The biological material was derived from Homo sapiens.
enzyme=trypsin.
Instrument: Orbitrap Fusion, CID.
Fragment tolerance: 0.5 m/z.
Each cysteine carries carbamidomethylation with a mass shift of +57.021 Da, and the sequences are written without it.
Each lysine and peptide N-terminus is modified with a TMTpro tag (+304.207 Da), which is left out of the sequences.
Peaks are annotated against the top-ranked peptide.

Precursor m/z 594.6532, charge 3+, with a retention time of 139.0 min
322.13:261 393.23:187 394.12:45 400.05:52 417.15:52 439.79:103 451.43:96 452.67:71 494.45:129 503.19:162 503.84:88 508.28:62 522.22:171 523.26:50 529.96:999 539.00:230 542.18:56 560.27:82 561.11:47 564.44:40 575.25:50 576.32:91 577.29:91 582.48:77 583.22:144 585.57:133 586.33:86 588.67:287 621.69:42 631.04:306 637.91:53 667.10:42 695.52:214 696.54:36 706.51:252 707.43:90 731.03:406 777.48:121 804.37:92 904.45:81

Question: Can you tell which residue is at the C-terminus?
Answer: Arginine, written R.

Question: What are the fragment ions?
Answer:
| m/z | ion |
|---|---|
| 322.13 | y2 |
| 393.23 | y3 |
| 394.12 | y3 M+1 |
| 439.79 | y8^2+ |
| 494.45 | b7-H2O^2+ |
| 503.19 | b7^2+ |
| 522.22 | y4 |
| 523.26 | y4 M+1 |
| 529.96 | b8-H2O^2+ |
| 539.00 | b8^2+ |
| 575.25 | y5-H2O |
| 576.32 | y5-NH3 |
| 588.67 | p-H2O^3+ |
| 631.04 | b10^2+ |
| 695.52 | b11^2+ |
| 706.51 | y6 |
| 707.43 | y6 M+1 |
| 731.03 | b12^2+ |
| 777.48 | y7 |
| 804.37 | b13^2+ |
| 904.45 | b6 |

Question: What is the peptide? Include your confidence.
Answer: LENDGATALAEAFR 0.99

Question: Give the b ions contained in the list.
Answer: b6, b7, b8, b10, b11, b12 and b13.

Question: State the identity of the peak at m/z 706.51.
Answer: At m/z 706.51 the ion is y6, which denotes the last 6 residues (LAEAFR), charge 1+.

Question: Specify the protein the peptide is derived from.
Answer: Ran GTPase-activating protein 1 (RANGAP1, P46060), residues 192 to 205.